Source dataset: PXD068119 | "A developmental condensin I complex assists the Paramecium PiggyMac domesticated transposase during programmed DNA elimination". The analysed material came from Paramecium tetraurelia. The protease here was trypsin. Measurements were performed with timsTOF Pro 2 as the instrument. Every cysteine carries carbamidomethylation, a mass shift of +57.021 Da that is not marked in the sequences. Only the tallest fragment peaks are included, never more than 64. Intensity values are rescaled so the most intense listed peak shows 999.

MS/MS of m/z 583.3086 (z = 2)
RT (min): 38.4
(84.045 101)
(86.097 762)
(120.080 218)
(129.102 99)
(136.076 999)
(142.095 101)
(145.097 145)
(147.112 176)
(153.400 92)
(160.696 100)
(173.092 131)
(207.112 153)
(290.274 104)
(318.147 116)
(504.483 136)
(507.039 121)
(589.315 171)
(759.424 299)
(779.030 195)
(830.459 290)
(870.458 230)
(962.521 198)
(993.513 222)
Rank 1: ATYAAVIEAEK (99%)
Modifications: none; Calculated monoisotopic mass: 1164.6027 Da; Error: -0.0 ppm; Share of listed intensity explained: 68%; Bond coverage: 5 of 10; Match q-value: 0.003; Measured neutral mass: 1164.603 Da; Order not fixed by the main ion series: A1-T2, A5-V6, I7-E10
Fragment annotation:
ion	m/z
immonium E-H2O	84.045
immonium L/I	86.097
y_1-H2O	129.102
immonium Y	136.076
a_2	145.097
y_1	147.112
b_2	173.092
b_3-H2O	318.147
y_5	589.315
y_7	759.424
y_8	830.459
y_9	993.513